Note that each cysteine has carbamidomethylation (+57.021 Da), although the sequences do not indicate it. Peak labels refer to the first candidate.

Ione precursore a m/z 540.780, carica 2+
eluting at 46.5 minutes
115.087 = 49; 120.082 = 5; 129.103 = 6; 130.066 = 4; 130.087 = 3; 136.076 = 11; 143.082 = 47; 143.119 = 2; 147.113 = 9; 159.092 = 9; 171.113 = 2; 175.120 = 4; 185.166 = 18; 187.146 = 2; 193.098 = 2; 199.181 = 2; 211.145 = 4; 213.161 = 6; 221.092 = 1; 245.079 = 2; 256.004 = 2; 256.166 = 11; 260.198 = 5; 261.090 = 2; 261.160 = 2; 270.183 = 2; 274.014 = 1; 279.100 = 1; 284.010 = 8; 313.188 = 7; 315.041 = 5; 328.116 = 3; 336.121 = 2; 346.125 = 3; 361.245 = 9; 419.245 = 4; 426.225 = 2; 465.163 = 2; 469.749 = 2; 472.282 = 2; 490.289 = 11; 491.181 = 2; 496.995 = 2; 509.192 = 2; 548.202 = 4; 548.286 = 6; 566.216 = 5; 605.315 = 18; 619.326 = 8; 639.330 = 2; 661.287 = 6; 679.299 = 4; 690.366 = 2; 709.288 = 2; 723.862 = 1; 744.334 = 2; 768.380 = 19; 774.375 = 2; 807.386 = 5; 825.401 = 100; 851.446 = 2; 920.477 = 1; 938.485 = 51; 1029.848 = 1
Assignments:
a1+	115.09
y1-H2O+	129.10
y1-NH3+	130.09
immonium Y	136.08
b1+	143.08
int LG-CO	143.12
y1+	147.11
int LG	171.11
int GY-CO	193.10
int GY	221.09
int DE	245.08
b2+	256.17
y2+	260.20
int YD	279.10
b3+	313.19
int DET-H2O	328.12
int GYD	336.12
int DET	346.13
y3+	361.25
int GYDE	465.16
y8++	469.75
y4-H2O+	472.28
y4+	490.29
int YDET	509.19
y5+	605.32
y6+	768.38
y7-H2O+	807.39
y7+	825.40
y8-H2O+	920.48
y8+	938.49
Interpretation: [Carbamyl]-VLGYDETIK - strong, 90%
Mods: carbamylation on the N-terminus | Calculated mass: 1079.5499 Da | Intensity explained: 74% | Order not fixed by the main ion series: none

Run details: The sample analysed here came from Homo sapiens. Precursors were fragmented using HCD.